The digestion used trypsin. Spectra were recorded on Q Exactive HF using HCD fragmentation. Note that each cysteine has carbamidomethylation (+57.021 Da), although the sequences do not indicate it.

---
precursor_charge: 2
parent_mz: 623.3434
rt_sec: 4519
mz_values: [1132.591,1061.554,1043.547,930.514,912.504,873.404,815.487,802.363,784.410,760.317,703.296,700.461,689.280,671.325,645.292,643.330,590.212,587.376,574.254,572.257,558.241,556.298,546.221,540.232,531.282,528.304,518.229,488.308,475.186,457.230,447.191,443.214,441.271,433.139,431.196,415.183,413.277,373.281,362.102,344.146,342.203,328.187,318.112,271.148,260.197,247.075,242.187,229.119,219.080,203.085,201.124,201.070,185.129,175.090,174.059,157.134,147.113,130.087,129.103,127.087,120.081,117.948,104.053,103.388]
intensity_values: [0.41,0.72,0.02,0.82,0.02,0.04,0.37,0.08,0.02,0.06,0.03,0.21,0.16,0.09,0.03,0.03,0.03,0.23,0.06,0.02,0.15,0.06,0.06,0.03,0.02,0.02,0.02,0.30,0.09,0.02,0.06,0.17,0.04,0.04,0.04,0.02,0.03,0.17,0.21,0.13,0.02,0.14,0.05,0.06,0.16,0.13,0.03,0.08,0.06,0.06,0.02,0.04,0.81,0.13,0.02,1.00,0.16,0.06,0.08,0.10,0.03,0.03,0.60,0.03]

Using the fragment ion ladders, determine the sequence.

The precursor ion (m/z 623.3434, charge 2+) has a neutral mass of 1244.672 Da.

With water plus a proton (19.018) as the starting point, the y ladder from the C-terminus reads:
y1 147.113: +128.095 = K
y2 260.197: +113.084 = L/I
y3 373.281: +113.084 = L/I
y4 488.308: +115.027 = D
y5 587.376: +99.068 = V
y6 700.461: +113.085 = L/I
y7 815.487: +115.026 = D
y8 930.514: +115.027 = D
y9 1061.554: +131.040 = M
y10 1132.591: +71.037 = A
Delta (MH+ - last y): 113.09 = L/I

b ions: N-terminus first, starting mass one proton (1.007):
b2 185.129: +184.122 = a gap, perhaps A + L/I
b4 431.196: +246.067 = a gap, perhaps D + M
b5 546.221: +115.025 = D
b? 873.404: +327.183 = a gap, not read here
Gap from the last b ion to MH+ - H2O: 354.26 = a gap, not read here

Peptide matched to the spectrum: LAMDDLVDILK, computed mass 1244.669 Da. Caveat: nothing in these steps tells L from I.

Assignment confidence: very strong
Peaks accounted for: imm. M = 104.053, y1-H2O = 129.103, y1-NH3 = 130.087, y1 = 147.113, a2 = 157.134, int(AM-CO) = 175.090, b2 = 185.129, int(DL-CO) = 201.124, int(AM) = 203.085, int(MD-CO) = 219.080, int(DL) = 229.119, y2-H2O = 242.187, int(MD) = 247.075, y2 = 260.197, int(AMD) = 318.112, int(DLV) = 328.187, int(DIL) = 342.203, int(DDL) = 344.146, int(MDD) = 362.102, y3 = 373.281, b4 = 431.196, int(AMDD) = 433.139, int(LVDI) = 441.271, int(DDLV) = 443.214, int(MDDL) = 475.186, y4 = 488.308, a5 = 518.229, y9++ = 531.282, b5 = 546.221, y5 = 587.376, y6 = 700.461, y7 = 815.487, b8 = 873.404, y8-H2O = 912.504, y8 = 930.514, y9-H2O = 1043.547, y9 = 1061.554, y10 = 1132.591